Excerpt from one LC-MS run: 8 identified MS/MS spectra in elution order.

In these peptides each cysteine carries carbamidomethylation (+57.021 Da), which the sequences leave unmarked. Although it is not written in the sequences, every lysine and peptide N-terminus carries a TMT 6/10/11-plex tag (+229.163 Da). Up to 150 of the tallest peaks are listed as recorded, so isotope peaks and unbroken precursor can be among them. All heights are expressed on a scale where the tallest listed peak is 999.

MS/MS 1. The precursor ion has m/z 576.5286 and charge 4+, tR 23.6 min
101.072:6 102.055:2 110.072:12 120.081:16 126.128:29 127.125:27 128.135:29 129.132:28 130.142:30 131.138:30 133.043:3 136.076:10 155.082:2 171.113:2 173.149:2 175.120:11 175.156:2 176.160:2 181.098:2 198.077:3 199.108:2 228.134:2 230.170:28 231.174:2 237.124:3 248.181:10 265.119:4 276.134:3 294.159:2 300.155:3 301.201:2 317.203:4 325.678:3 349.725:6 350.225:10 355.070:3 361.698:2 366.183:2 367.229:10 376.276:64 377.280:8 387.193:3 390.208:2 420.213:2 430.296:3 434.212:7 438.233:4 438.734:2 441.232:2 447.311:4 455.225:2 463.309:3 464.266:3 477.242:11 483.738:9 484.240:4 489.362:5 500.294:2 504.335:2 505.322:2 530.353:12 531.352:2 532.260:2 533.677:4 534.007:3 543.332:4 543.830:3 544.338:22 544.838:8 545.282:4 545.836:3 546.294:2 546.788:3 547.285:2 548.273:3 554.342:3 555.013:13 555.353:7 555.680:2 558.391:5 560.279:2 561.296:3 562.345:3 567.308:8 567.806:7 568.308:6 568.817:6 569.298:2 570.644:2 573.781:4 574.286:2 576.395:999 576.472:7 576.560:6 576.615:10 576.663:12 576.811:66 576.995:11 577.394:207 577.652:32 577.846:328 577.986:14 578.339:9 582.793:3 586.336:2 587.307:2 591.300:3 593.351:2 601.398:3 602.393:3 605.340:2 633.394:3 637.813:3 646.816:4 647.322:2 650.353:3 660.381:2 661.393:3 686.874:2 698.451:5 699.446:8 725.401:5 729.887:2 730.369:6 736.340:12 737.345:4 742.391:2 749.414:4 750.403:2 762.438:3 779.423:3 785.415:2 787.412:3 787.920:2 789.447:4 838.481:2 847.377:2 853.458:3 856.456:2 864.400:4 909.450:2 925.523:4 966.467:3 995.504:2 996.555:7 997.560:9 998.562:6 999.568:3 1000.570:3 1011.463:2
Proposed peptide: HPGEVCGPTQFQCVSTNR (99%)
Peak identities:
ion	m/z
immonium Q	101.072
immonium E	102.055
immonium H	110.072
immonium F	120.081
reporter	126.128
reporter	127.125
reporter	128.135
reporter	129.132
reporter	130.142
reporter	131.138
immonium C(cam)	133.043
y1	175.120
tag ion	230.170
tag ion M+1	231.174
b4^2+	325.678
b1	367.229
y3	390.208
b6^2+	455.225
y4	477.242
b7^2+	483.738
b7^2+ M+1	484.240
b8^2+	532.260
b9-18^2+	573.781
b9-18^2+ M+1	574.286
b9^2+	582.793
b10-18^2+	637.813
b10^2+	646.816
b10^2+ M+1	647.322
b4	650.353
y6	736.340
y6 M+1	737.345
b5	749.414
y7-17	847.377
y7	864.400
b6	909.450
b7	966.467
y8	1011.463

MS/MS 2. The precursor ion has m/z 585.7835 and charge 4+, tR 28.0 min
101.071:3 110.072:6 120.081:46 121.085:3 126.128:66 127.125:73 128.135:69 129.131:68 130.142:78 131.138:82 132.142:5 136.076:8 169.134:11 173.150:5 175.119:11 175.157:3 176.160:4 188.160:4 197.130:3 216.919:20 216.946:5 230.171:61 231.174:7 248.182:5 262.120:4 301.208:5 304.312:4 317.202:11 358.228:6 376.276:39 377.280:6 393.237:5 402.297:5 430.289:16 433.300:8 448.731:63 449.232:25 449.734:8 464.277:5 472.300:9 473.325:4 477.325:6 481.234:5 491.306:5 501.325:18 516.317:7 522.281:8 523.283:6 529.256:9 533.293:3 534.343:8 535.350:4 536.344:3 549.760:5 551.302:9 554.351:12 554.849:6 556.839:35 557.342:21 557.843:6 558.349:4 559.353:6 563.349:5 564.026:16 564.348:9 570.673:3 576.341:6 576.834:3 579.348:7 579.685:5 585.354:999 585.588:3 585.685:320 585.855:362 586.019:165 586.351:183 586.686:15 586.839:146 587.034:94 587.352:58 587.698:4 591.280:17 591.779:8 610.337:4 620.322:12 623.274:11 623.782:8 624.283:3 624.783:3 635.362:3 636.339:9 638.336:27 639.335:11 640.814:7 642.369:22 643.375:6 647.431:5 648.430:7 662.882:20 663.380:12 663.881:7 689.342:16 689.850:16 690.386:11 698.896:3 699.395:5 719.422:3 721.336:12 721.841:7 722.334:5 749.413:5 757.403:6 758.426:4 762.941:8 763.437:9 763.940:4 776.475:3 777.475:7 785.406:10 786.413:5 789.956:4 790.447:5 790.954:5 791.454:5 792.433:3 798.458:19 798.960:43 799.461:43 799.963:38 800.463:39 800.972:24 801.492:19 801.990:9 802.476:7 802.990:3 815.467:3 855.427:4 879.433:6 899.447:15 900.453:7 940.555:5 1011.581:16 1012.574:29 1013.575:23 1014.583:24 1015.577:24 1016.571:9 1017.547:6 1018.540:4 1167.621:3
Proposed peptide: AYSSFNPVM[+15.9949]SDPNRPPCR (99%)
Peak identities:
ion	m/z
immonium F	120.081
immonium F M+1	121.085
reporter	126.128
reporter	127.125
reporter	128.135
reporter	129.131
reporter	130.142
reporter	131.138
reporter M+1	132.142
immonium Y	136.076
y1	175.119
tag ion	230.171
tag ion M+1	231.174
b1	301.208
y7^2+	448.731
y7^2+ M+1	449.232
y7^2+ M+2	449.734
y4	529.256
b3-18	533.293
y9^2+	549.760
b3	551.302
y10-64^2+	591.280
y10-64^2+ M+1	591.779
a4	610.337
b4-18	620.322
y10^2+	623.274
b4	638.336
b4 M+1	639.335
y12-64^2+	689.342
y12-64^2+ M+1	689.850
y12^2+	721.336
y12^2+ M+1	721.841
b5	785.406
b5 M+1	786.413
y7-17	879.433
b6	899.447
b6 M+1	900.453

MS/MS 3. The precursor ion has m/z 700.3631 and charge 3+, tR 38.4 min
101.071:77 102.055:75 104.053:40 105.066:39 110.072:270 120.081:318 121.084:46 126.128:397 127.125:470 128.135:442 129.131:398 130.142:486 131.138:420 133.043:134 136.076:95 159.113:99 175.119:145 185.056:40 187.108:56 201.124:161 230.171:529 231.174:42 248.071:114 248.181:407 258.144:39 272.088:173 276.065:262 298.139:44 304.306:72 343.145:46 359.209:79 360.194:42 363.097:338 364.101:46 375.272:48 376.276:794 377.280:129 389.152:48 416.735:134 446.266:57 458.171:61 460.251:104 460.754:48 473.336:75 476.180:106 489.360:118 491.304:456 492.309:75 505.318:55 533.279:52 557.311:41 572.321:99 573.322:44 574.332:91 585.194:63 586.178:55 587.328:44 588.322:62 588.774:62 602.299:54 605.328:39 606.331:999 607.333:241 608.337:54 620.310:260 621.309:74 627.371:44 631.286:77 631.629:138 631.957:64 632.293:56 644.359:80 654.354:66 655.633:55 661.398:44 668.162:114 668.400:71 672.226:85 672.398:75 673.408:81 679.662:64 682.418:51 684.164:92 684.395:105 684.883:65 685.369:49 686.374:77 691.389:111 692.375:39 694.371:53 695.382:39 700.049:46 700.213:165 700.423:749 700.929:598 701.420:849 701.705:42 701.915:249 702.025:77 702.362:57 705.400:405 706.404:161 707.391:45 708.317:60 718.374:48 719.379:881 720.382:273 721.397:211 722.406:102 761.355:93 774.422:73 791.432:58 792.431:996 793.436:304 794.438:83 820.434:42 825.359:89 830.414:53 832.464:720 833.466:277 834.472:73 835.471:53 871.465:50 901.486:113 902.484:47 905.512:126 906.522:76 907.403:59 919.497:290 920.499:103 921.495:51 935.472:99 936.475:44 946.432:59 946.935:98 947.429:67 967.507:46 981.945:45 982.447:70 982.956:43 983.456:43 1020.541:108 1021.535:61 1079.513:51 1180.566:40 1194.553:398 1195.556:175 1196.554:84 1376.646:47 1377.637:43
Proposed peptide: ESSSVLSCDISVDDK (90%)
Peak identities:
ion	m/z
immonium E	102.055
reporter	126.128
reporter	127.125
reporter	128.135
reporter	129.131
reporter	130.142
reporter	131.138
immonium C(cam)	133.043
int(SV-28)	159.113
int(SV)	187.108
int(LS)	201.124
tag ion	230.171
tag ion M+1	231.174
int(SC)	248.071
int(CD)	276.065
b1	359.209
int(SCD)	363.097
int(SCD) M+1	364.101
y1	376.276
y1 M+1	377.280
int(CDI)	389.152
int(LSCD)	476.180
y2	491.304
y2 M+1	492.309
b3	533.279
y3-18	588.322
b4-18	602.299
y3	606.331
y3 M+1	607.333
y3 M+2	608.337
b4	620.310
b4 M+1	621.309
y4	705.400
y4 M+1	706.404
b5	719.379
b5 M+1	720.382
y5-18	774.422
y5	792.431
y5 M+1	793.436
y5 M+2	794.438
b6	832.464
b6 M+1	833.466
b6 M+2	834.472
b6 M+3	835.471
b7-18	901.486
b7-18 M+1	902.484
y6	905.512
y6 M+1	906.522
b7	919.497
b7 M+1	920.499
b7 M+2	921.495
y7	1020.541
y8	1180.566
b9	1194.553
b9 M+1	1195.556
b9 M+2	1196.554

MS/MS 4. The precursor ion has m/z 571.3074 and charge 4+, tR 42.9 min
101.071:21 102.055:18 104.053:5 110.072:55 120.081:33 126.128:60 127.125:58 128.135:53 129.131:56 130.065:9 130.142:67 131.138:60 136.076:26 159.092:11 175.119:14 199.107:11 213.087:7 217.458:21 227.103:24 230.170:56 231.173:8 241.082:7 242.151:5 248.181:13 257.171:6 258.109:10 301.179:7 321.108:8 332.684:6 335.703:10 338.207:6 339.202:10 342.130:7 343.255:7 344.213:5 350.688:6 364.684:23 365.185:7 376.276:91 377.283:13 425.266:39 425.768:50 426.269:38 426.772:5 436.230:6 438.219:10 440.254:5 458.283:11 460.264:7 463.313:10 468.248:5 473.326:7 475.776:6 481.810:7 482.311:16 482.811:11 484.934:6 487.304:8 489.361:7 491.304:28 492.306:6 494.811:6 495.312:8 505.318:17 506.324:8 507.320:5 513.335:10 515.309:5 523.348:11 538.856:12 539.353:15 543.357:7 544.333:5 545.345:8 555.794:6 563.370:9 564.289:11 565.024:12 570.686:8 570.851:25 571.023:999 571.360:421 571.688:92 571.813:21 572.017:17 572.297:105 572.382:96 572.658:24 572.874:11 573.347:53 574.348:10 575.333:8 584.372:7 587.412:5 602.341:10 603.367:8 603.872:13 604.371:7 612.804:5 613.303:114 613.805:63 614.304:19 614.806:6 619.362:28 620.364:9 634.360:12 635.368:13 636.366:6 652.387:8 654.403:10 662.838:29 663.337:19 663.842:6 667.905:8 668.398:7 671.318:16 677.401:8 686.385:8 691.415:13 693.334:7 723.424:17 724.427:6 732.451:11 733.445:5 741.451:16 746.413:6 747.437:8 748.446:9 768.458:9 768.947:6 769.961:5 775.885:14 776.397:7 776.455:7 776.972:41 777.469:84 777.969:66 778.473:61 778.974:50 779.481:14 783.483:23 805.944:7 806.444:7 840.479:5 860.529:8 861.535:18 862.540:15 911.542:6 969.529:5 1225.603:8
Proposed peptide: RFFQAACDVPELQDK (99%)
Peak identities:
ion	m/z
immonium Q	101.071
immonium E	102.055
immonium F	120.081
reporter	126.128
reporter	127.125
reporter	128.135
reporter	129.131
reporter	130.142
reporter	131.138
tag ion	230.170
tag ion M+1	231.173
y3-18^2+	301.179
y1	376.276
y1 M+1	377.283
b5^2+	440.254
int(PELQ)	468.248
b6^2+	475.776
y2	491.304
y2 M+1	492.306
b7^2+	555.794
y3-17	602.341
b8^2+	613.303
b8^2+ M+1	613.805
b8^2+ M+2	614.304
b8^2+ M+3	614.806
y3	619.362
y3 M+1	620.364
b9^2+	662.838
b9^2+ M+1	663.337
b9^2+ M+2	663.842
y4	732.451
b11^2+	775.885
b8	1225.603

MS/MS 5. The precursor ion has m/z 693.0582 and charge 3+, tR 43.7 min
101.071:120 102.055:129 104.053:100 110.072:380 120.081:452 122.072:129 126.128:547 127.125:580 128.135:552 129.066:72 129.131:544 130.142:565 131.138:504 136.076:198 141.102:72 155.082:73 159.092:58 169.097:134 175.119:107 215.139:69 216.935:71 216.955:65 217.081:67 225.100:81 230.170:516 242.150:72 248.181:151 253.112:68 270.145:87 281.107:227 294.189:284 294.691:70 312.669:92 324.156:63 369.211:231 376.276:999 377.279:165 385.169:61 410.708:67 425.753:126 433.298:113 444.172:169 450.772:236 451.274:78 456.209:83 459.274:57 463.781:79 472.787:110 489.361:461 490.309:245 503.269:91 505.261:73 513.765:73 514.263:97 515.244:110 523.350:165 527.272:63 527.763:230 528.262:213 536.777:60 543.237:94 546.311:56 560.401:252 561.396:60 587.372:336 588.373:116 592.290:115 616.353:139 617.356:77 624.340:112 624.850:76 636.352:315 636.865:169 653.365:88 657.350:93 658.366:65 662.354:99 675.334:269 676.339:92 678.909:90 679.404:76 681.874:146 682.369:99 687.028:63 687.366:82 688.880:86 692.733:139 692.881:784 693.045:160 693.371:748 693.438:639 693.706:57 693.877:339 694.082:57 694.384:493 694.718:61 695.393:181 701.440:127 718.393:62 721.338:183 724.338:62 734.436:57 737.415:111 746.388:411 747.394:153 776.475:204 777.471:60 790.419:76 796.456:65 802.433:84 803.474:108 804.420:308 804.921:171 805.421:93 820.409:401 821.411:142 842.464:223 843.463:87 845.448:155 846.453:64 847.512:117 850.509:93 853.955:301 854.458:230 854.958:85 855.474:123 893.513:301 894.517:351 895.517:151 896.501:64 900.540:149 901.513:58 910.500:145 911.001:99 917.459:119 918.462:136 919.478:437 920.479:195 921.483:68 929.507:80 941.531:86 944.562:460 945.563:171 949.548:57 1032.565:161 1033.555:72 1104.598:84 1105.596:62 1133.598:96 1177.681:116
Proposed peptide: QM[+15.9949]TDVVLTPATDALK (99%)
Peak identities:
ion	m/z
immonium Q	101.071
immonium M	104.053
reporter	126.128
reporter	127.125
reporter	128.135
reporter	129.131
reporter	130.142
reporter	131.138
tag ion	230.170
int(TPA)	270.145
y1	376.276
y1 M+1	377.279
int(PATD)	385.169
int(PATDA)	456.209
y7-18^2+	463.781
y7^2+	472.787
y2	489.361
b2	505.261
y3	560.401
y11^2+	678.909
y11^2+ M+1	679.404
b4	721.338
y5	776.475
y5 M+1	777.471
b5	820.409
b5 M+1	821.411
y6	847.512
b6-64	855.474
b6	919.478
b6 M+1	920.479
b6 M+2	921.483
y7	944.562
y7 M+1	945.563
b7	1032.565
b8	1133.598

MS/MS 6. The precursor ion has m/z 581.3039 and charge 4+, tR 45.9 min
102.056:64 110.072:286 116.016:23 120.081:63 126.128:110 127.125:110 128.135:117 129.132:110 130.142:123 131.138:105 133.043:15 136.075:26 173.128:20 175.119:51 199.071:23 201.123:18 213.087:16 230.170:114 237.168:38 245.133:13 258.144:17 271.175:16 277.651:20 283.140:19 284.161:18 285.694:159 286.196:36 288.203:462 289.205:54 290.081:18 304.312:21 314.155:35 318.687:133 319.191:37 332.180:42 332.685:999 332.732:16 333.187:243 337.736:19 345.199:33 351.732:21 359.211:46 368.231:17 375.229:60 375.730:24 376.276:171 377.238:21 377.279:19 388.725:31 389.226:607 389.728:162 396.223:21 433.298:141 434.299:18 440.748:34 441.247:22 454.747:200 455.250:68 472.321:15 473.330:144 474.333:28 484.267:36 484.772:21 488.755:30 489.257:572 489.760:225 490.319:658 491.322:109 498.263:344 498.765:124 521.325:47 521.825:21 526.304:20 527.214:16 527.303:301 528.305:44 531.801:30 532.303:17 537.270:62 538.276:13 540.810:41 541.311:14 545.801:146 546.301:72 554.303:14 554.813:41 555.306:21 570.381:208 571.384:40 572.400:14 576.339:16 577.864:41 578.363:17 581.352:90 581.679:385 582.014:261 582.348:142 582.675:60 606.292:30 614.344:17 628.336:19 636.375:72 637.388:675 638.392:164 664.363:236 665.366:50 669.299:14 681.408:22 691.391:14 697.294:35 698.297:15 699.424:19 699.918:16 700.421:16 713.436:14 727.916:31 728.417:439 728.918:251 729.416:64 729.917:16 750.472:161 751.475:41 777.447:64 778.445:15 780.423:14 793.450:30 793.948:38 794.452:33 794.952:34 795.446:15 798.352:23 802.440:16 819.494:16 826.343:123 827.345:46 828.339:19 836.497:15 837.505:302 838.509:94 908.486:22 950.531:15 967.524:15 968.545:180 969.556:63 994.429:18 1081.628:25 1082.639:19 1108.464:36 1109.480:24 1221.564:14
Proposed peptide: FCCEPAGGLTSLTEPPK (90%)
Peak identities:
ion	m/z
immonium E	102.056
immonium F	120.081
reporter	126.128
reporter	127.125
reporter	128.135
reporter	129.132
reporter	130.142
reporter	131.138
immonium C(cam)	133.043
tag ion	230.170
y2^2+	237.168
y3^2+	285.694
y3^2+ M+1	286.196
y1	376.276
b1	377.238
y1 M+1	377.279
y2	473.330
y2 M+1	474.333
b2	537.270
b2 M+1	538.276
y3	570.381
y3 M+1	571.384
y10^2+	636.375
a3	669.299
y4-18	681.408
y12-18^2+	691.391
b3	697.294
b3 M+1	698.297
y4	699.424
a4	798.352
b4	826.343
b4 M+1	827.345
b6	994.429
b9	1221.564

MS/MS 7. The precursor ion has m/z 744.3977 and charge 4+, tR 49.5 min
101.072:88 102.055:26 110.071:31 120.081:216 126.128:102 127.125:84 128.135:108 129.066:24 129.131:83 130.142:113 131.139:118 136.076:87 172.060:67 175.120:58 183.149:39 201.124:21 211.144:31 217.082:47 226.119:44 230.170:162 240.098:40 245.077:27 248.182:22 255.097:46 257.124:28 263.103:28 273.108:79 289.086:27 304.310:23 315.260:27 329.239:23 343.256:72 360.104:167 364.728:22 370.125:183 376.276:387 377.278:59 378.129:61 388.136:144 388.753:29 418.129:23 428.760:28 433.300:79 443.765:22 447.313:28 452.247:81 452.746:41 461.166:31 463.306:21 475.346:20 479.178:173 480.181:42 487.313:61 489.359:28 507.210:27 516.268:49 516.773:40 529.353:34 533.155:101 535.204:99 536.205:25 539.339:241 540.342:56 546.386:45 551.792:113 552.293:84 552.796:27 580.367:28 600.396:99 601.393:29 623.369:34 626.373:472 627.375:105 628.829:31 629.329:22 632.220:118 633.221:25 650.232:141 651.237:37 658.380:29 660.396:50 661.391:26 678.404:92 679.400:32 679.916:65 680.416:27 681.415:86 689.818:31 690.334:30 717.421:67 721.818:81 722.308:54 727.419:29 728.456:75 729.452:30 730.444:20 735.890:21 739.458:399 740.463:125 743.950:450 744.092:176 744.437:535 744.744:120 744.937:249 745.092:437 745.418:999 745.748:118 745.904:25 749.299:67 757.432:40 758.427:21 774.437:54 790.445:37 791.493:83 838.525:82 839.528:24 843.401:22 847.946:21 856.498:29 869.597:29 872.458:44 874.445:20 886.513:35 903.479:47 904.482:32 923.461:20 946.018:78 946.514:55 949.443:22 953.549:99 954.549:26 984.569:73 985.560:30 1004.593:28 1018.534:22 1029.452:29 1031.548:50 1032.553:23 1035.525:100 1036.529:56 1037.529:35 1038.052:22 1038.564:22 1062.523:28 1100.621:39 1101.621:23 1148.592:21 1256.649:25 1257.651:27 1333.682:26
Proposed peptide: VTGLQQQPLCTSVNAIYDNAVQGLR (90%)
Peak identities:
ion	m/z
immonium Q	101.072
reporter	126.128
reporter	127.125
reporter	128.135
reporter	129.131
reporter	130.142
reporter	131.139
immonium Y	136.076
y1	175.120
tag ion	230.170
b1	329.239
b3	487.313
b4	600.396
y6-17	626.373
y6-17 M+1	627.375
b5	728.456
y7	757.432
b6	856.498
y8	872.458
b7	984.569
y9	1035.525
y9 M+1	1036.529
y9 M+2	1037.529
y10	1148.592
y12	1333.682

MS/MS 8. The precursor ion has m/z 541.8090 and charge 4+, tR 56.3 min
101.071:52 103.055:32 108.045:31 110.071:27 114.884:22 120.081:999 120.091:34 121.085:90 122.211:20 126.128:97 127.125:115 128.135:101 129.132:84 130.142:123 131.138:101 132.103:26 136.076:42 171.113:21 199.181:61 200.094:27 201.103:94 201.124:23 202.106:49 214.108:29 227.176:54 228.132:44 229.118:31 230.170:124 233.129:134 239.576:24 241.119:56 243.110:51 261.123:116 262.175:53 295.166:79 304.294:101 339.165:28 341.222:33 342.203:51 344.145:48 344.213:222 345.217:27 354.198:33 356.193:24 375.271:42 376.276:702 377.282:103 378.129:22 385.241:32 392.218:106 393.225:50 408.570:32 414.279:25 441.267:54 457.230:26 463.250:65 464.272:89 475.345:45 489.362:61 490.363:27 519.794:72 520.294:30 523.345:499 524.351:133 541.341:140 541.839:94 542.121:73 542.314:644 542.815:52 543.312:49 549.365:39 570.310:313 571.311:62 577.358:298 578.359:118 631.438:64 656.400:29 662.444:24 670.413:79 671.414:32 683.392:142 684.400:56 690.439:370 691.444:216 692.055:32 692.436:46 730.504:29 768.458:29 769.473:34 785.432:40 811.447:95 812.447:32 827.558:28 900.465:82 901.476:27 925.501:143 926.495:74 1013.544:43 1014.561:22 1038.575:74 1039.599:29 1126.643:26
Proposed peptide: NPELQNLLLDDFFK (99%)
Peak identities:
ion	m/z
immonium Q	101.071
immonium F	120.081
immonium F M+1	121.085
reporter	126.128
reporter	127.125
reporter	128.135
reporter	129.132
reporter	130.142
reporter	131.138
int(LL-28)	199.181
int(LD-28)	201.124
int(LL)	227.176
int(LD)	229.118
tag ion	230.170
int(QN)	243.110
y2^2+	262.175
int(LLD)	342.203
int(LDD)	344.145
b1	344.213
b1 M+1	345.217
int(LQN)	356.193
y1	376.276
y1 M+1	377.282
int(DDF)	378.129
b2	441.267
int(LLDD)	457.230
y2	523.345
y2 M+1	524.351
b3	570.310
b3 M+1	571.311
y3	670.413
y3 M+1	671.414
b4	683.392
b4 M+1	684.400
y4	785.432
b5	811.447
b5 M+1	812.447
y5	900.465
y5 M+1	901.476
b6	925.501
y6	1013.544
b7	1038.575
y7	1126.643

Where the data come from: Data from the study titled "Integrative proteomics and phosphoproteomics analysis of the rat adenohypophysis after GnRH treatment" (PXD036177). Species: Rattus norvegicus. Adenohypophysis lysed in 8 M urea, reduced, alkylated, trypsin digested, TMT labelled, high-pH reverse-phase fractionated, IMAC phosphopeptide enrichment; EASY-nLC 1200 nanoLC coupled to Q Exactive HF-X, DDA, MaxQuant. The sample: material: adenohypophysis; multiplexed conditions: negative control and GnRH (gonadorelin) treated. The proteins underwent trypsin digestion. Frag. method: HCD.